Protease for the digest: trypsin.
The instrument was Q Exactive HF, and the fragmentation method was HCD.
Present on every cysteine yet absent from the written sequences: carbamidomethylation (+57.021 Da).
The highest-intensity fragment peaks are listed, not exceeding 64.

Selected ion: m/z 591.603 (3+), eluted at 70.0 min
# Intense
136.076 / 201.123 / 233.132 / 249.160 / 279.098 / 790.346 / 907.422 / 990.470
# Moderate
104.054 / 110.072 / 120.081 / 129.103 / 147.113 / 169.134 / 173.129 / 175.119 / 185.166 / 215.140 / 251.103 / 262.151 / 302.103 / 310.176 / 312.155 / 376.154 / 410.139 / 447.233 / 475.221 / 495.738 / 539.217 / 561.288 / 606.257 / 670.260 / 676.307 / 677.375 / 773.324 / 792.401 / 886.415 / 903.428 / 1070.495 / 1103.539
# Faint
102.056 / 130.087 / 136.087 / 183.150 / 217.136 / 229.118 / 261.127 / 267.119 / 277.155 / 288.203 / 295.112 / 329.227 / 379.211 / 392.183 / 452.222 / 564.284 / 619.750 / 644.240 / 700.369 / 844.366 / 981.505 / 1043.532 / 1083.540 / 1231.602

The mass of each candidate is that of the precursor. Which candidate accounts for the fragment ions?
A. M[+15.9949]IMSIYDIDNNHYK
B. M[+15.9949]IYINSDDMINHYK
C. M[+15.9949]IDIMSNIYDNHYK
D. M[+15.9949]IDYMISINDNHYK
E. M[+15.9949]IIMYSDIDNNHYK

Candidate D.

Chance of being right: 0.99
Ions assigned: 104.05 immonium M; 110.07 immonium H; 129.10 y_1-H2O; 130.09 y_1-NH3; 136.08 immonium Y; 147.11 y_1; 173.13 int IS-CO; 201.12 int IS; 229.12 int ID; 233.13 a_2; 251.10 int DY-CO; 261.13 b_2; 267.12 int YM-CO; 279.10 int DY; 295.11 int YM; 310.18 y_2; 312.16 b_3-CH4SO; 376.15 b_3; 410.14 int DYM; 447.23 y_3; 452.22 y_7 2+; 475.22 b_4-CH4SO; 495.74 y_8 2+; 539.22 b_4; 561.29 y_4; 606.26 b_5-CH4SO; 670.26 b_5; 676.31 y_5; 773.32 y_6-NH3; 790.35 y_6; 886.42 y_7-NH3; 903.43 y_7; 990.47 y_8; 1103.54 y_9
Probable co-eluting peptide: LYDDLNAGFR, 2+, precursor 592.29. Ions: 175.12 y_1; 277.16 b_2; 379.21 y_3; 392.18 b_3; 677.38 y_6; 792.40 y_7; 907.42 y_8; 1070.50 y_9